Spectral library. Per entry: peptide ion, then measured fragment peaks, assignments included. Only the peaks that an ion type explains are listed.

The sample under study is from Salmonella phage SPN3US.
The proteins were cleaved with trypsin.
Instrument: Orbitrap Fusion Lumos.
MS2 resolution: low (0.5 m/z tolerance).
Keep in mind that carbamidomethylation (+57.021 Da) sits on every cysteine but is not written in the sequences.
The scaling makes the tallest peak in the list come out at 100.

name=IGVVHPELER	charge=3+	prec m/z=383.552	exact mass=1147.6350
peak_mz	intensity	Annotation
110.11	51	imm H
143.10	15	a2
157.10	11	y1-H2O
158.10	12	y1-NH3
171.08	10	b2
175.06	36	y1
209.24	11	y3++
252.17	4	b3-H2O
270.11	11	b3
286.11	8	y2-H2O
304.23	6	y2
322.22	9	y5++
390.67	19	y6++
417.26	16	y3
418.24	4	y3 isotope
509.25	16	y9-H2O++
518.26	12	y9++
546.24	7	y4
603.38	4	b6
643.35	100	y5
644.32	16	y5 isotope
780.38	18	y6
879.51	6	y7
P(correct): 0.99